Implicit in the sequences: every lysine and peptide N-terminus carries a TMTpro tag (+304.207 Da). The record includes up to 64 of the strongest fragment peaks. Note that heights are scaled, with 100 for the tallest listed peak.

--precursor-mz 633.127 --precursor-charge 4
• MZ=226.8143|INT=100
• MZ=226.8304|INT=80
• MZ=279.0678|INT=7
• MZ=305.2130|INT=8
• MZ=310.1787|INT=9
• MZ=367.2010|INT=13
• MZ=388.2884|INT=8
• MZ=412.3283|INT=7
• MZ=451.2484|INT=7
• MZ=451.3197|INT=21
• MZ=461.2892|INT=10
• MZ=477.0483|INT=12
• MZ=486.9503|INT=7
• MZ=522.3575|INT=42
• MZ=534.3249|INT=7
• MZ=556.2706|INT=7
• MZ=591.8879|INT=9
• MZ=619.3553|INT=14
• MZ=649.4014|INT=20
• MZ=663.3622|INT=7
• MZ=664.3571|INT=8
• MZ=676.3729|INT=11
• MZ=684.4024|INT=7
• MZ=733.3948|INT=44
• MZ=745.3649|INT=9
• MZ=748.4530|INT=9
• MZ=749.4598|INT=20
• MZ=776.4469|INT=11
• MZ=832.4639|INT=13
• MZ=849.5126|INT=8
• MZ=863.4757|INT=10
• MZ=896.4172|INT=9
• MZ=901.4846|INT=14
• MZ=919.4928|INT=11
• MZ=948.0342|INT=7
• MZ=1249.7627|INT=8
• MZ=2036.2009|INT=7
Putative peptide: WQGGVSLSLDKDIAK (0.99)
Mods: only the fixed ones; Theoretical neutral mass: 2528.4784 Da; Share of listed intensity explained: 45%; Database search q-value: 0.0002; Protein's organism: Bdellovibrio bacteriovorus
What each peak is: 733.39 b4, 522.36 y2, 451.32 y1, 749.46 y8++, 649.40 y6++, 901.48 b6-H2O, 619.36 b2, 832.46 b5, 776.45 LDKD internal, 676.37 b3, 919.49 b6, 591.89 y5++, 748.45 SLDK internal, 305.21 cleaved tag, 849.51 y10++, 663.36 DKD internal, 948.03 b12++

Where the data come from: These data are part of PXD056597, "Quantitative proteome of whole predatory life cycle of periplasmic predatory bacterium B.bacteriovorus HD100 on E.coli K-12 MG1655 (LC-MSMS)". Sample: Bdellovibrio bacteriovorus HD100. Conditions of this sample: strain: HD100 and K-12 MG1655; material: cell pellet; genotype: wild type; medium: Ca/HEPES buffer. Digest: trypsin. The data come from Orbitrap Fusion Lumos.